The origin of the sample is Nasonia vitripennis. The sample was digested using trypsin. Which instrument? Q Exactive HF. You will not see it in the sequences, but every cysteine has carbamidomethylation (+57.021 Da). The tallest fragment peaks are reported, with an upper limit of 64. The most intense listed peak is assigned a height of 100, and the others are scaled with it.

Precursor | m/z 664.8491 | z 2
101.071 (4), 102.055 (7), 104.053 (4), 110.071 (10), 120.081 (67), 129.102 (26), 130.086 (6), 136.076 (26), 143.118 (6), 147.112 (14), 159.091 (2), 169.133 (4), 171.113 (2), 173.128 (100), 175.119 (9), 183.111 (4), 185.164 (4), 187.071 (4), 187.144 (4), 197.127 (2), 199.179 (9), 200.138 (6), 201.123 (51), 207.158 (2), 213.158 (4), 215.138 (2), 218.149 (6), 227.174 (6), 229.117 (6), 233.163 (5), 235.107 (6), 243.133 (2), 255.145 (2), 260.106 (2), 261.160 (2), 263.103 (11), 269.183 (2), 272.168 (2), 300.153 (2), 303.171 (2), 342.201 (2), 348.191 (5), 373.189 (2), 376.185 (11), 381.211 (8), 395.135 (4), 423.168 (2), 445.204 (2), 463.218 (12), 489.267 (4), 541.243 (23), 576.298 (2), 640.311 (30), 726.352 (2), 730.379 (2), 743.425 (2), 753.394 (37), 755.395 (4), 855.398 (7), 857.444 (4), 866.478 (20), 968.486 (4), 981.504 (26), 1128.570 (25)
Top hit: SLFDIIVCYAK, 0.99
Mods: only the fixed ones; Formula: C62H97N13O17S; Matched intensity: 85%; Cleavages seen: 9 of 10; From protein: 5'-nucleotidase domain-containing protein 1 (A0A7M7H2G7); Position in protein: 306-316; Measured neutral mass: 1327.684 Da; Order taken from the database: S1-L2
What each peak is: 120.081 -> immonium F | 129.102 -> y1-H2O | 130.086 -> y1-NH3 | 136.076 -> immonium Y | 147.112 -> y1 | 173.128 -> a2 | 183.111 -> b2-H2O | 185.164 -> int IV-CO | 199.179 -> int II-CO | 200.138 -> y2-H2O | 201.123 -> b2 | 213.158 -> int IV | 218.149 -> y2 | 227.174 -> int II | 229.117 -> int DI | 233.163 -> int LF-CO | 235.107 -> int YA | 260.106 -> int VC | 261.160 -> int LF | 263.103 -> int FD | 342.201 -> int DII | 348.191 -> b3 | 373.189 -> int IVC | 376.185 -> int LFD | 381.211 -> y3 | 395.135 -> int CYA | 423.168 -> int VCY | 445.204 -> b4-H2O | 463.218 -> b4 | 489.267 -> int LFDI | 541.243 -> y4 | 576.298 -> b5 | 640.311 -> y5 | 753.394 -> y6 | 866.478 -> y7 | 981.504 -> y8 | 1128.570 -> y9